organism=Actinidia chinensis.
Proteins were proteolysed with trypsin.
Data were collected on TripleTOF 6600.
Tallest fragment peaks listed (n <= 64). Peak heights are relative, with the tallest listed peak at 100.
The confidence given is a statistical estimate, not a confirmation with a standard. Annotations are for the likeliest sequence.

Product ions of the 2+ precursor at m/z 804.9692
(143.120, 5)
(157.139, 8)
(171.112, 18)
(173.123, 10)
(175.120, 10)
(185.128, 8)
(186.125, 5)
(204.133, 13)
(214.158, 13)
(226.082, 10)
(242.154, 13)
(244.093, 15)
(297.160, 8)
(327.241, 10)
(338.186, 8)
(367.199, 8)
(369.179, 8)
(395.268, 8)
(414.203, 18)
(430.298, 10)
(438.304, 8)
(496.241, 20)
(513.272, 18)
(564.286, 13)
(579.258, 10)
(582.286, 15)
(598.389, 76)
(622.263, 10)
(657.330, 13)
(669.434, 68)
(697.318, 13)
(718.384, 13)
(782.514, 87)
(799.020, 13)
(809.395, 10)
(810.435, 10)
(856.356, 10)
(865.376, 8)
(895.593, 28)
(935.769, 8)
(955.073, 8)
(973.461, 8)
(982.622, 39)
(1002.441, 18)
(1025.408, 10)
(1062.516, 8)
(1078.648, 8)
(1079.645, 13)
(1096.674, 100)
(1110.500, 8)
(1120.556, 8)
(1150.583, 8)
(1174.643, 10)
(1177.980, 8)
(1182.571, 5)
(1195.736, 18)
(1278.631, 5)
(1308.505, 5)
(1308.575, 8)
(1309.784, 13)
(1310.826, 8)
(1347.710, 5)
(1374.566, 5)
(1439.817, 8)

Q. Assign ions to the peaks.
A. 204.133 -> y2 +GK; 430.298 -> y4 +LI; 598.389 -> y6 +PA; 669.434 -> y7 +A; 782.514 -> y8 +I; 895.593 -> y9 +I; 982.622 -> y10 +S; 1096.674 -> y11 +N; 1195.736 -> y12 +V; 1309.784 -> y13 +N; 171.112 -> b2 +AV; 414.203 -> b4 +EN; 513.272 -> b5 +V; 1078.648 -> y11-18; 1079.645 -> y11-17; 496.241 -> b5-17; 697.318 -> b7-17; 143.120 -> a2; 185.128 -> int IA; 226.082 -> int EN-18; 244.093 -> int EN

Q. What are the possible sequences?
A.
1. AVENVNSIIAPALIGK (0.99)